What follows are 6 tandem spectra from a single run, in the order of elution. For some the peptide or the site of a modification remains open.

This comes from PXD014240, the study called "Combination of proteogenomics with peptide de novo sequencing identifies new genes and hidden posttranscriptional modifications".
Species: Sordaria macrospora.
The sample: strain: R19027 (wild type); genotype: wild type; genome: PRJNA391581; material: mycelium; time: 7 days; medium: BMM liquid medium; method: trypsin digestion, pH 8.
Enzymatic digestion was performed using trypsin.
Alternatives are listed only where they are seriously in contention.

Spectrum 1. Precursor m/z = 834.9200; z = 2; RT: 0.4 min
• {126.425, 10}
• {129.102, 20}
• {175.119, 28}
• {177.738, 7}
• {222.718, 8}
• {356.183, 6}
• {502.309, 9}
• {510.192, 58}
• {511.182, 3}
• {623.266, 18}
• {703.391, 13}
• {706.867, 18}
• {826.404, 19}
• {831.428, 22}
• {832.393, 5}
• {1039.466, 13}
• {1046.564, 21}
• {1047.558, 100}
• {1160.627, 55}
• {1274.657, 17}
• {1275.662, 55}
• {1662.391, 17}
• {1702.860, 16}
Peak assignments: 175.119 y1 | 502.309 y4 | 831.428 y7 | 1046.564 y9 | 1274.657 y11 | 510.192 b5 | 623.266 b6 | 826.404 prec-NH3 2+
Best match: GAEHDISKEAEAQKR
P(correct): 90%

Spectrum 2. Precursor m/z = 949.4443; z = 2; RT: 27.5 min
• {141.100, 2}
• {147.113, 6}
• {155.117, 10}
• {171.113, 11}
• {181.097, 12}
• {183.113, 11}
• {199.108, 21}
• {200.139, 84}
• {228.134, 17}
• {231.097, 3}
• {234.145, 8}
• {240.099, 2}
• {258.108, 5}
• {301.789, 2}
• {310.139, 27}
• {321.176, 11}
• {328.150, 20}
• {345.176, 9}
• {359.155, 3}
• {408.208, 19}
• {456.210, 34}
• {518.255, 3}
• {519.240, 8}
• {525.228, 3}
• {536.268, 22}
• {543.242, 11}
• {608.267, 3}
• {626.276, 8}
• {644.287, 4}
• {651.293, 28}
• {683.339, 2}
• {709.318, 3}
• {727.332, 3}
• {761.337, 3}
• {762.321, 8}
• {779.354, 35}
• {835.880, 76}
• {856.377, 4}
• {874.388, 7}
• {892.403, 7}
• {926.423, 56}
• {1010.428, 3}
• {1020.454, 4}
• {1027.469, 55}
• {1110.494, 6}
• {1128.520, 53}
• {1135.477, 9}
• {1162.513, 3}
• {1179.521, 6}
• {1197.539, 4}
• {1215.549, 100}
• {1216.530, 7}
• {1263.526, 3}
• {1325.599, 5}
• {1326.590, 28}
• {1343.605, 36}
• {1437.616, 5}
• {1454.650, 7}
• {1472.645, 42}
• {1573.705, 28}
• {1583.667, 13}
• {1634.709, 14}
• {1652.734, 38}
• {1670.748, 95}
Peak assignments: 147.113 y1 | 234.145 y2 | 321.176 y3 | 408.208 y4 | 536.268 y5 | 651.293 y6 | 779.354 y7 | 926.423 y8 | 1027.469 y9 | 1128.520 y10 | 1215.549 y11 | 1343.605 y12 | 1472.645 y13 | 1573.705 y14 | 1670.748 y15 | 835.880 y15 2+ | 228.134 b2 | 683.339 b6 | 518.255 y5-H2O | 519.240 y5-NH3 | 761.337 y7-H2O | 762.321 y7-NH3 | 1197.539 y11-H2O | 1325.599 y12-H2O | 1326.590 y12-NH3 | 1454.650 y13-H2O | 1652.734 y15-H2O | 200.139 a2 | 171.113 internal-PT-CO | 181.097 internal-PT-H2O | 199.108 internal-PT | 231.097 internal-TE | 240.099 internal-EQ-H2O | 258.108 internal-EQ | 310.139 internal-PTE-H2O | 328.150 internal-PTE | 359.155 internal-TEQ | 456.210 internal-PTEQ | 543.242 internal-PTEQS | 644.287 internal-PTEQST
Best match: NIPTEQSTTFQDQSSSK
P(correct): 99%

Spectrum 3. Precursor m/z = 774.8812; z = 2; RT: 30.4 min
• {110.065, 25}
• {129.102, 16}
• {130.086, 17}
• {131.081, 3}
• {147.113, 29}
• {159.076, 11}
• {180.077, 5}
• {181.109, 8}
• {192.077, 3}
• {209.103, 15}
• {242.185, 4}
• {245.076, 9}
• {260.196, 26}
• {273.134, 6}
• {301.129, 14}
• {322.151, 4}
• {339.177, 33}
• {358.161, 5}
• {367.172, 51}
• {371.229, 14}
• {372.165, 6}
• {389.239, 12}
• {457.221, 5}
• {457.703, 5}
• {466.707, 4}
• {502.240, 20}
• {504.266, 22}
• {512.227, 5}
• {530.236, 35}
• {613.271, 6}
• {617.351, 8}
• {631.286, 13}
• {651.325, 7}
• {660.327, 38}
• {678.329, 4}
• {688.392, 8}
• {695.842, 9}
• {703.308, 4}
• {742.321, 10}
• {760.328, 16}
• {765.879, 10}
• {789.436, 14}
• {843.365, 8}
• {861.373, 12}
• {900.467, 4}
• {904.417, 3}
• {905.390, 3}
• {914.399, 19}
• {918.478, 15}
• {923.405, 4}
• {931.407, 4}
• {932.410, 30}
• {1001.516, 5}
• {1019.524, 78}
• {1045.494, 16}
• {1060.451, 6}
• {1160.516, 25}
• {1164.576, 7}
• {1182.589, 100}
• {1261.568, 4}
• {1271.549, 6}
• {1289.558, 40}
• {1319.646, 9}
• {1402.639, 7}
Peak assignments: 147.113 y1 | 260.196 y2 | 389.239 y3 | 504.266 y4 | 617.351 y5 | 688.392 y6 | 789.436 y7 | 918.478 y8 | 1019.524 y9 | 1182.589 y10 | 1319.646 y11 | 660.327 y11 2+ | 695.842 y12 2+ | 159.076 b2 | 367.172 b4 | 530.236 b5 | 631.286 b6 | 760.328 b7 | 861.373 b8 | 932.410 b9 | 466.707 b9 2+ | 1045.494 b10 | 1160.516 b11 | 1289.558 b12 | 1402.639 b13 | 129.102 y1-H2O | 130.086 y1-NH3 | 242.185 y2-H2O | 371.229 y3-H2O | 900.467 y8-H2O | 1001.516 y9-H2O | 1164.576 y10-H2O | 651.325 y11-H2O 2+ | 512.227 b5-H2O | 613.271 b6-H2O | 742.321 b7-H2O | 843.365 b8-H2O | 914.399 b9-H2O | 457.703 b9-H2O 2+ | 1271.549 b12-H2O | 131.081 a2 | 339.177 a4 | 502.240 a5 | 904.417 a9 | 1261.568 a12 | 765.879 prec-H2O 2+ | 181.109 internal-AH-CO | 209.103 internal-AH | 245.076 internal-DE | 273.134 internal-HY-CO | 301.129 internal-HY | 358.161 internal-IDE | 372.165 internal-AHY
Best match: SAAHYTETAIDEIK
P(correct): 99%

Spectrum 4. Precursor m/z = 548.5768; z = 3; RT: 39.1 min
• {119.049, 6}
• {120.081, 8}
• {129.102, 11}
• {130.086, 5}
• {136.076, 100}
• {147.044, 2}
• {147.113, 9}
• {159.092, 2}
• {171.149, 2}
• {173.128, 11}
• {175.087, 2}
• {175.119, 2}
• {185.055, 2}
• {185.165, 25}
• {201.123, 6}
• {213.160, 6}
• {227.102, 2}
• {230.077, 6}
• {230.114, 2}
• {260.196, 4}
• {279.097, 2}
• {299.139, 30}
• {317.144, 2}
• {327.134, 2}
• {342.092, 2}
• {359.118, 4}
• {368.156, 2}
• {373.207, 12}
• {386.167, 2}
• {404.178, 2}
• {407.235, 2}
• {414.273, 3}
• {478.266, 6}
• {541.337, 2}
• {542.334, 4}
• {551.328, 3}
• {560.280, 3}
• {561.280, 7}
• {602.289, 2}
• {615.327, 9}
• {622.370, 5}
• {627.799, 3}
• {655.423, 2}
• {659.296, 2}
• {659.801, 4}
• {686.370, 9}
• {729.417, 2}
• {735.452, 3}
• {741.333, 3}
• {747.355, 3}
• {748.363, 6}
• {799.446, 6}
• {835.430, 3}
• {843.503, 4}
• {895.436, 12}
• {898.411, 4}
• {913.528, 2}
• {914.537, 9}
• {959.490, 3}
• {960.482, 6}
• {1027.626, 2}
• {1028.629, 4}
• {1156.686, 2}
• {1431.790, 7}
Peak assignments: 147.113 y1 | 260.196 y2 | 407.235 y3 | 478.266 y4 | 615.327 y5 | 686.370 y6 | 799.446 y7 | 959.490 y8 | 659.296 y11 2+ | 327.134 b2 | 129.102 y1-H2O | 130.086 y1-NH3 | 414.273 y4-CH4SO | 551.328 y5-CH4SO | 622.370 y6-CH4SO | 735.452 y7-CH4SO | 299.139 a2 | 230.077 internal-DN | 279.097 internal-YD | 359.118 internal-DNE | 136.076 immonium Y
Best match: YYDNEC[+57.0215]LAHAM[+15.9949]LK
P(correct): 99%

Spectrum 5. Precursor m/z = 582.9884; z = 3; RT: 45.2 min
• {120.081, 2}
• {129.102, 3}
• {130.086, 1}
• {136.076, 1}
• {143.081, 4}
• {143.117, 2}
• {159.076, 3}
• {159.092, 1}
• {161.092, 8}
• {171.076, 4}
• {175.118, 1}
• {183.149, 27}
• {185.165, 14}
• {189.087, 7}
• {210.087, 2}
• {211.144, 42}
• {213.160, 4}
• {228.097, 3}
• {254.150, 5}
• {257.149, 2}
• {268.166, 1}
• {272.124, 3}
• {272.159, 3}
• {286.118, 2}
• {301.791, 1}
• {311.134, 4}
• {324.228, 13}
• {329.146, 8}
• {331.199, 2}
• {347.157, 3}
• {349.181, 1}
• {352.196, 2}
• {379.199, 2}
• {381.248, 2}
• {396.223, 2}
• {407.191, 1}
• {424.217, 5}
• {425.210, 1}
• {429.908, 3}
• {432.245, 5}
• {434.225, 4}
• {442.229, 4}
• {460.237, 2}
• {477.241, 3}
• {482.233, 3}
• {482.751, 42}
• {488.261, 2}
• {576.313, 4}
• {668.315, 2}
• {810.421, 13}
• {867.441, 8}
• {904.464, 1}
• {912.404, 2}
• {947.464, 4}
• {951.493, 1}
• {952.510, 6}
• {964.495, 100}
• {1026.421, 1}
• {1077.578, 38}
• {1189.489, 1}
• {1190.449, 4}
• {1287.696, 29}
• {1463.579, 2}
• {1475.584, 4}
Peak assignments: 175.118 y1 | 349.181 y3 | 477.241 y4 | 576.313 y5 | 810.421 y7 | 867.441 y8 | 434.225 y8 2+ | 964.495 y9 | 482.751 y9 2+ | 1077.578 y10 | 189.087 b2 | 347.157 b4 | 460.237 b5 | 947.464 y9-NH3 | 171.076 b2-H2O | 272.124 b3-H2O | 329.146 b4-H2O | 442.229 b5-H2O | 161.092 a2 | 432.245 a5 | 159.076 internal-TG | 183.149 internal-LP-CO | 211.144 internal-LP | 254.150 internal-TGL-H2O | 268.166 internal-GLP | 272.159 internal-TGL | 324.228 internal-LPI | 381.248 internal-GLPI | 488.261 internal-PGPHV
Best match: TSTGLPILPGPHVQSSR
P(correct): 99%

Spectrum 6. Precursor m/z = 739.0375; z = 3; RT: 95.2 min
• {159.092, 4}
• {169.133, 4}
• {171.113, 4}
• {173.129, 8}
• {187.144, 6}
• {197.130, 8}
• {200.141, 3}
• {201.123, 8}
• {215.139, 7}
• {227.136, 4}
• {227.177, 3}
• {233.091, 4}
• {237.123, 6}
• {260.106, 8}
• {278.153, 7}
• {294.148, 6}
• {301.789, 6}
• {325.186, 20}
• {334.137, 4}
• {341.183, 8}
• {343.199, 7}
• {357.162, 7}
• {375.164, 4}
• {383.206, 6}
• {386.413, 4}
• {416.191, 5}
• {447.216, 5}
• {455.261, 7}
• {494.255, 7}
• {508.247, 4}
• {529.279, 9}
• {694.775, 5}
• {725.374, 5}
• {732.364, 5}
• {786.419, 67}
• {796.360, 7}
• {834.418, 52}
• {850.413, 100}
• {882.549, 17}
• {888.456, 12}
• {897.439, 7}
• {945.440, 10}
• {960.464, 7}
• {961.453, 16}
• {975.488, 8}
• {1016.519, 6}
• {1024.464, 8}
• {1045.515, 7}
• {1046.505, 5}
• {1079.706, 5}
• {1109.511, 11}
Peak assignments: 294.148 y2 | 494.255 y4 | 850.413 y7 | 1109.511 y9 | 215.139 b2 | 343.199 b3 | 529.279 b4 | 786.419 y7-CH4SO | 960.464 y8-H2O | 961.453 y8-NH3 | 1045.515 y9-CH4SO | 197.130 b2-H2O | 325.186 b3-H2O | 888.456 b7-H2O | 975.488 b8-H2O | 187.144 a2 | 173.129 internal-SL-CO | 201.123 internal-SL | 260.106 internal-MQ | 416.191 internal-TQW | 159.092 immonium W
Best match: LTQWLTYSLMQPMQSIM[+15.9949]K
P(correct): 70%
Lower-ranked matches: LTQWLTYSLMQPM[+15.9949]QSIMK (confidence 15%)
The site of the modification is ambiguous.